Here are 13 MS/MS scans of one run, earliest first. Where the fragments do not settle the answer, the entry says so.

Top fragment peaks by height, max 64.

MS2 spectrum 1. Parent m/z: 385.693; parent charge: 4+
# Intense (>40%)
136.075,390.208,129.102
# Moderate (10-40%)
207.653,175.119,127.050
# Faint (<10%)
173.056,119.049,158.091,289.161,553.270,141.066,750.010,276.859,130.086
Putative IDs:
#1 GDK[Acetyl]LAESMLYTNR (leaning, 80%)
Matched peaks: y1 at 175.119, y2 at 289.161, y3 at 390.208, y4 at 553.270, b2 at 173.056, y1-17 at 158.091, imm Y at 136.075

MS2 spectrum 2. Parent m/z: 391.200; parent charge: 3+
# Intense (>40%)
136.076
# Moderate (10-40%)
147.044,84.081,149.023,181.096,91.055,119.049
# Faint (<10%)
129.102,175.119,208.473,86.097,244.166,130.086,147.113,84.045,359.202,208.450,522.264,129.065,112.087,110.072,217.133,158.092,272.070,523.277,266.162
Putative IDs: no reliable match

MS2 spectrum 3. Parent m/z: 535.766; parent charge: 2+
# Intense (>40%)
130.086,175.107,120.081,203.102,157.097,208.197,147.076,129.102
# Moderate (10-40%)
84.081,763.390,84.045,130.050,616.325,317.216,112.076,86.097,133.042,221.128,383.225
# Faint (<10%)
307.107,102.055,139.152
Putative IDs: none found

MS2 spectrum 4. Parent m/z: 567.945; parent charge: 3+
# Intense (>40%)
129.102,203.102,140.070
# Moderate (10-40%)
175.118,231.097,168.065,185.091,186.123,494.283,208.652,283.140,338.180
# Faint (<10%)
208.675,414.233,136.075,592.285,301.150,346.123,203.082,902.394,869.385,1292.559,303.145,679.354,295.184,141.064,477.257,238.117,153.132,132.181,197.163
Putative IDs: no confident match

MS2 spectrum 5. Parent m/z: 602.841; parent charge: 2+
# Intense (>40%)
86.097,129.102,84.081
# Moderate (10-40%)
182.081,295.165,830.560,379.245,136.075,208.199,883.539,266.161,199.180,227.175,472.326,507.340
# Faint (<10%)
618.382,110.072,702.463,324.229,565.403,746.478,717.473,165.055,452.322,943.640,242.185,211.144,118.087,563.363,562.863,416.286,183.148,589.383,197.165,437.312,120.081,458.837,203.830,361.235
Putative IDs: no confident match

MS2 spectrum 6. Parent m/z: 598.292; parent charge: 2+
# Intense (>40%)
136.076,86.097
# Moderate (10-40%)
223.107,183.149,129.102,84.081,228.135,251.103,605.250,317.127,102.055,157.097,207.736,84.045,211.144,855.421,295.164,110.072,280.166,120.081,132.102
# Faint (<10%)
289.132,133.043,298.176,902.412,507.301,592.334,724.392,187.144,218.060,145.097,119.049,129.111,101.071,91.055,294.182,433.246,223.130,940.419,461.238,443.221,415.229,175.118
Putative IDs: unidentified

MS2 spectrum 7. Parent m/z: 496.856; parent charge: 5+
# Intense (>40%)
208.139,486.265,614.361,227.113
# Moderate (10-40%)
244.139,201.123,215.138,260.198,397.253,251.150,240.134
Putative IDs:
#1 SRIEKVEILRDFYC[Carbamidomethyl]NC[Carbamidomethyl]HIK (fairly confident, 90%)
Matched peaks: y2 at 260.198, y3 at 397.253, b2 at 244.139, b4 at 486.265, b5 at 614.361, b2-17 at 227.113, int(HI) at 251.150

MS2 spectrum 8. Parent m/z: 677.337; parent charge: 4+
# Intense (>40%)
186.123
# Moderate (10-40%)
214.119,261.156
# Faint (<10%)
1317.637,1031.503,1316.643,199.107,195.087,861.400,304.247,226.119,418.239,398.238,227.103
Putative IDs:
#1 NVGSQFGHFVGIFPEKC[Carbamidomethyl]SFHGIKN (tentative, 60%)
Matched peaks: y2 at 261.156, y11 at 1316.643, b2 at 214.119, a2 at 186.123, int(GH) at 195.087, int(PE-28) at 199.107, int(PE) at 227.103, y11 isotope at 1317.637

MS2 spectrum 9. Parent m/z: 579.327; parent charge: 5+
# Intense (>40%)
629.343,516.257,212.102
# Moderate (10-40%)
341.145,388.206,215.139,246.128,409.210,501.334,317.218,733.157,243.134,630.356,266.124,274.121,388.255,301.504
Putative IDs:
#1 LHHQLIPNEIEVEPRFPKDVLAGLK (tentative, 60%)
Matched peaks: y3 at 317.218, y4 at 388.255, y5 at 501.334, b3 at 388.206, b4 at 516.257, b5 at 629.343, int(PNE) at 341.145

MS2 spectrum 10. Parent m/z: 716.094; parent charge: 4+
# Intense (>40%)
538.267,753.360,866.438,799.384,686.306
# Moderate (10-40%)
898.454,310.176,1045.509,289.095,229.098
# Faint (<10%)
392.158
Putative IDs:
#1 KADDGQALVFC[Carbamidomethyl]QYGTGGNILSQPMYK (fairly confident, 90%)
Matched peaks: y2 at 310.176, y4 at 538.267, y6 at 753.360, y7 at 866.438, b7 at 686.306, b8 at 799.384, b9 at 898.454, b10 at 1045.509, int(PM) at 229.098, int(C[Carbamidomethyl]Q) at 289.095, int(PMY) at 392.158

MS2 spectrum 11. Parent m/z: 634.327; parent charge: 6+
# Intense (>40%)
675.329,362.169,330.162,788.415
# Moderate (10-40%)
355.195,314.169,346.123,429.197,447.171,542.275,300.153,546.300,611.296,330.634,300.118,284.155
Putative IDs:
#1 FVDLAEIISELTSEEVISQTKEKIEDDKTHEPK (tentative, 60%)
Matched peaks: b3 at 362.169, b5 at 546.300, b6 at 675.329, b7 at 788.415, y3-18 at 355.195, int(DLA) at 300.153, int(LAE) at 314.169, int(SEE) at 346.123, int(DLAE) at 429.197, int(TSEE) at 447.171

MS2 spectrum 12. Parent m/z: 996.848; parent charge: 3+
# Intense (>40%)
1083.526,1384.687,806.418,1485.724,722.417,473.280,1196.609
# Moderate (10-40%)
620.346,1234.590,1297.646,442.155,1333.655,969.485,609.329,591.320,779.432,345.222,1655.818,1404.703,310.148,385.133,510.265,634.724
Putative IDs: no confident match

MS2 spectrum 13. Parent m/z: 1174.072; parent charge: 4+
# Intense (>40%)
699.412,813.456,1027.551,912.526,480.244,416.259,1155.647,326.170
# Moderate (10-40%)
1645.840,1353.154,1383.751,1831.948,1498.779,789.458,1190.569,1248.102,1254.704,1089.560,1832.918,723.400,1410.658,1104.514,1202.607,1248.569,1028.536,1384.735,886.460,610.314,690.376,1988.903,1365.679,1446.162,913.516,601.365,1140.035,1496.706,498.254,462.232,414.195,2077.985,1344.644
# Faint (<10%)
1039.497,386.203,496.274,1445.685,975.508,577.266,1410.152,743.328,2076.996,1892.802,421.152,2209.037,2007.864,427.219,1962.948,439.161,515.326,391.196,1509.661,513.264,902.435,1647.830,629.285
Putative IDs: no reliable match

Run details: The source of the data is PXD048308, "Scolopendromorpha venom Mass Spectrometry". Recorded for this sample: organism: Hemiscolopendra marginata; material: whole venom; extract: tryptic digest with spiked E. coli protein standards. Digestion of the proteins employed trypsin. The spectra were recorded on Q Exactive HF.